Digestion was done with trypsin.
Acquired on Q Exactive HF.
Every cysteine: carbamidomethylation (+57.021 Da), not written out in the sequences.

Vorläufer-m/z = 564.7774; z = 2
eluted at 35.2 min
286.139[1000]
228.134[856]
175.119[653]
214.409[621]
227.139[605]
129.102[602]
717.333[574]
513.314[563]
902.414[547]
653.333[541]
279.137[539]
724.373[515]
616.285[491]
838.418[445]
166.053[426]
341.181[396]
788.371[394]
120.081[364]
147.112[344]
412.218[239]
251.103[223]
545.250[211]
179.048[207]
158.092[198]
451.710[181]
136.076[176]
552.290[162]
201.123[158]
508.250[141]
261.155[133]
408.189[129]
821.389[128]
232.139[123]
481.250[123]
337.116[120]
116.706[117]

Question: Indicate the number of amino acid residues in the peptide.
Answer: It contains 11 residues.

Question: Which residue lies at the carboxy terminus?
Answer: The residue is lysine (K).

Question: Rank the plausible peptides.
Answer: (ac)-AINATAHM(ox)GGK
Estimated confidence: 0.99
Also possible: nothing close

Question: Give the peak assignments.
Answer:
227.14,b2+
129.10,y1-H2O+
717.33,y7+
902.41,y9+
653.33,y7-CH4SO+
724.37,y8-CH4SO+
616.29,y6+
838.42,y9-CH4SO+
341.18,b3+
788.37,y8+
147.11,y1+
412.22,b4+
545.25,y5+
451.71,y9++
552.29,y6-CH4SO+
508.25,y10++
261.16,y3+
408.19,y4+
481.25,y5-CH4SO+

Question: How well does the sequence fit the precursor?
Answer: Calc. m/z 564.7769, error +0.8 ppm.

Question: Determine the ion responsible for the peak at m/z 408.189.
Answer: It is y4+ at m/z 408.189: the last 4 residues (MGGK), charge 1+.

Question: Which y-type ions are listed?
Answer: y1, y3, y4, y5, y6, y7, y8, y9 and y10.